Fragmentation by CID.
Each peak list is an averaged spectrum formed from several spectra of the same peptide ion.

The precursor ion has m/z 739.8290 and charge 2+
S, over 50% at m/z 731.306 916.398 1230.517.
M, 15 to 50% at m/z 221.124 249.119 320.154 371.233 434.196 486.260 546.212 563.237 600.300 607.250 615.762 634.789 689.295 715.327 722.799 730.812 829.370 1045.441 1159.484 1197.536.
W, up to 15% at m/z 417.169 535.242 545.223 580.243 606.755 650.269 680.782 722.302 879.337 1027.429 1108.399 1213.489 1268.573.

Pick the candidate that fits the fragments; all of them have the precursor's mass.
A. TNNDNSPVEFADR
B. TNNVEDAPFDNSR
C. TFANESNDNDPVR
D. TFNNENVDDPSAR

Option C: TFANESNDNDPVR.

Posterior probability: 99%
Marked peaks: {"y8": 916.398, "prec-NH3++": 731.306, "y11": 1230.517, "y7": 829.370, "y10": 1159.484, "y9": 1045.441, "y3": 371.233, "b5": 563.237, "y11++": 615.762, "y6": 715.327, "a2": 221.124, "y5": 600.300, "prec-H2O++": 730.812, "y12++": 689.295, "b2": 249.119, "b3": 320.154, "b5-NH3": 546.212, "y11-NH3++": 607.250, "b4": 434.196, "y4": 486.260, "y10++": 580.243, "y11-NH3": 1213.489, "b10": 1108.399, "y12-NH3++": 680.782, "b5-H2O": 545.223, "b6": 650.269, "b8": 879.337, "b4-NH3": 417.169, "a5": 535.242, "y9-H2O": 1027.429, "y11-H2O++": 606.755}